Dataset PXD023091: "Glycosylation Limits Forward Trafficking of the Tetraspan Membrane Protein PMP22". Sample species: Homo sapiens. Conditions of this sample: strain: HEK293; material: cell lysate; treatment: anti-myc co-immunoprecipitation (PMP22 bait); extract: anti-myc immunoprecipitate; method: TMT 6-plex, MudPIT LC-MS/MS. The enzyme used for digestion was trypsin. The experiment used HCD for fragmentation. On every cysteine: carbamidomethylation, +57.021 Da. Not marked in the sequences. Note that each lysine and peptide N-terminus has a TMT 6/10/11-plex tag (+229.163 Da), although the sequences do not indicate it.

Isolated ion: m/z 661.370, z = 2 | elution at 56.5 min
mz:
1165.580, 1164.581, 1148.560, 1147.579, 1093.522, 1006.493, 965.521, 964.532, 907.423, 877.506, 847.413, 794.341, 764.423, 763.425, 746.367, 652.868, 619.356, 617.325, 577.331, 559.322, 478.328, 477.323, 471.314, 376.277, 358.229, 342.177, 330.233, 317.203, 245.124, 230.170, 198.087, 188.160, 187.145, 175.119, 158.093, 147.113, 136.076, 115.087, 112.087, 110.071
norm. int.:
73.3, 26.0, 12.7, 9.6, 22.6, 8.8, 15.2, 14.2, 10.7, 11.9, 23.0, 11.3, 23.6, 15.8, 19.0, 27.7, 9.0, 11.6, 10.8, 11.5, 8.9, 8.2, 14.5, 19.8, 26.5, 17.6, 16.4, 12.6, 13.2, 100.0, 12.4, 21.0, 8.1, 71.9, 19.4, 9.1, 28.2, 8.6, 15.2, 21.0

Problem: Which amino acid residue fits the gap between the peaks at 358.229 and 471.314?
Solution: Observed difference: 113.085. Matching residue: leucine or isoleucine (L/I). Residue mass: 113.084.

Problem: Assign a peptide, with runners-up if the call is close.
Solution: {"QLYELSPSR": "99%"}

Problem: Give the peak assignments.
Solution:
y1: 175.119
y5: 559.322
b1: 358.229
b2: 471.314
b4: 763.425
y1-NH3: 158.093
y2-NH3: 245.124
y3-NH3: 342.177
a1: 330.233
immonium R-NH3: 112.087
immonium Y: 136.076
cleaved tag: 230.170